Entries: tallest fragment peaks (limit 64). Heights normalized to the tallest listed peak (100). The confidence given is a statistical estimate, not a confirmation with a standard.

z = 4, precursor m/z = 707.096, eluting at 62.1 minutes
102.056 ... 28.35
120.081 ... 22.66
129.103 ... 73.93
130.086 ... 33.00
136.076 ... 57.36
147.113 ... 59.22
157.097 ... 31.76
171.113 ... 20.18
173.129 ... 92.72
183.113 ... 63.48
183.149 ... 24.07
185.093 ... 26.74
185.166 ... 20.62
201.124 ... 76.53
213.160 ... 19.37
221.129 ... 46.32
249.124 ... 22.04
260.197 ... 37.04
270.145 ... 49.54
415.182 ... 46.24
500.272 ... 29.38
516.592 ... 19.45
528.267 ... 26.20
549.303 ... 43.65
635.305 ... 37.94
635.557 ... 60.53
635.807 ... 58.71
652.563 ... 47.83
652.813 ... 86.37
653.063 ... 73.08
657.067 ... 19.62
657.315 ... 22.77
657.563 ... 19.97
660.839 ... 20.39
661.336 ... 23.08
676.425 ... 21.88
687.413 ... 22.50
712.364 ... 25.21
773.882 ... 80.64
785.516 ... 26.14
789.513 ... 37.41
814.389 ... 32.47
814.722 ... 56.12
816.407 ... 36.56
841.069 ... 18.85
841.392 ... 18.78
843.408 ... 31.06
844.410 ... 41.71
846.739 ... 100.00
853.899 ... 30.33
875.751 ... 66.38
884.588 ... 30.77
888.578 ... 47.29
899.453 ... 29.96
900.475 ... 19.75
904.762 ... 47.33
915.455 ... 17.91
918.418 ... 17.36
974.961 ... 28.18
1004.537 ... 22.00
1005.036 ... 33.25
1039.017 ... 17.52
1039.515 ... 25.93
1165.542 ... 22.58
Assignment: LSSPSNYKLEC(cam)PETDC(cam)EKGWALLK
Estimated confidence: 0.99
Mods: carbamidomethylation on C11 and carbamidomethylation on C16; Theoretical neutral mass: 2824.3412 Da; Bond coverage: 13 of 23; Source protein: Interferon-induced protein with tetratricopeptide repeats 5 (IFIT5, Q13325); Species: Homo sapiens; Precursor neutral mass: 2824.355 Da; Residues the ladder does not order: S5-Y7, P12-E13, T14-K18, G19-L22
Fragment assignments: 102.056 -> imm E, 129.103 -> y1-H2O, 130.086 -> y1-NH3, 136.076 -> imm Y, 147.113 -> y1, 173.129 -> a2, 183.113 -> b2-H2O, 201.124 -> b2, 260.197 -> y2, 270.145 -> b3-H2O, 635.305 -> y21++++, 635.557 -> y21++++ 13C, 635.807 -> y21++++ 13C2, 657.067 -> y22++++, 657.315 -> y22++++ 13C, 657.563 -> y22++++ 13C2, 660.839 -> y11++, 661.336 -> y11++ 13C, 687.413 -> y6, 773.882 -> y13++, 814.389 -> y20+++, 814.722 -> y20+++ 13C, 846.739 -> y21+++, 853.899 -> y14++, 875.751 -> y22+++, 904.762 -> y23+++, 918.418 -> y15++, 974.961 -> y16++, 1039.017 -> y17++, 1039.515 -> y17++ 13C

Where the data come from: This one is from Homo sapiens. Conditions of this sample: extract: whole proteome; method: triplex SILAC (light/medium/heavy), basic reversed-phase fractionation, Q Exactive; silac mix: light DMSO, medium lenalidomide 1 uM, heavy lenalidomide 10 uM; fraction: 10. The proteins were cleaved with trypsin. Fragmentation was carried out by HCD.